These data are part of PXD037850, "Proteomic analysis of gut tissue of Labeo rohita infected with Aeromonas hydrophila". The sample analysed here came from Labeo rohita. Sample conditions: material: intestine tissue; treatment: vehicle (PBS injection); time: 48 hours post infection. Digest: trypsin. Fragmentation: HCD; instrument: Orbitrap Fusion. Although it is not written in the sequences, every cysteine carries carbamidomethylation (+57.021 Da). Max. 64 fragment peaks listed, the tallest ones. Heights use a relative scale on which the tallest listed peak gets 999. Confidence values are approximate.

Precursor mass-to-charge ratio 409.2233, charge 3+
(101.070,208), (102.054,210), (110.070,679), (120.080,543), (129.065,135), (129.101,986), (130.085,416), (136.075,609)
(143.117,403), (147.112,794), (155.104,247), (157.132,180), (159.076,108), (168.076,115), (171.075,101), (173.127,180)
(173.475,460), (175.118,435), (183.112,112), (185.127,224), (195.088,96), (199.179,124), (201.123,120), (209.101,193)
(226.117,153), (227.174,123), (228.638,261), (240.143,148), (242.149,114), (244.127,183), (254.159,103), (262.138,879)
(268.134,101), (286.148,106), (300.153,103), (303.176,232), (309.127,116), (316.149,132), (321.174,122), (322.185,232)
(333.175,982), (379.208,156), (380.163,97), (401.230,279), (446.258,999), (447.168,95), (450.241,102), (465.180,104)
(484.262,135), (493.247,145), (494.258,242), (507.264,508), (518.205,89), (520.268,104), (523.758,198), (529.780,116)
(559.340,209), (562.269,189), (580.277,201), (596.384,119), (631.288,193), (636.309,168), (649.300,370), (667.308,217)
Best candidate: IAHGNSSILADK (very strong)
PTMs: none; Calculated mass: 1224.6463 Da; Mass error: +1.5 ppm; Matched intensity: 56%; Bond coverage: 10 of 11; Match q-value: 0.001; From protein: Glycoprotein hormones alpha chain (ROHU_006171, A0A498MS17); Species: Labeo rohita; Order not fixed by the main ion series: I1-A2
Identified fragments: 446.258 [y4+], 129.101 [y1-H2O+], 333.175 [y3+], 262.138 [y2+], 147.112 [y1+], 110.070 [imm. H], 130.085 [y1-NH3+], 649.300 [b7-H2O+], 322.185 [b3+], 185.127 [b2+], 667.308 [b7+], 559.340 [y5+], 580.277 [b6+], 209.101 [internal AH], 562.269 [b6-H2O+], 244.127 [y2-H2O+], 173.127 [internal SI-CO], 157.132 [a2+], 379.208 [b4+], 493.247 [b5+], 316.149 [y3-NH3+], 199.179 [internal IL-CO], 227.174 [internal IL], 201.123 [internal SI], 309.127 [internal HGN], 183.112 [internal SI-H2O], 300.153 [internal LAD], 380.163 [internal AHGN], 195.088 [internal HG]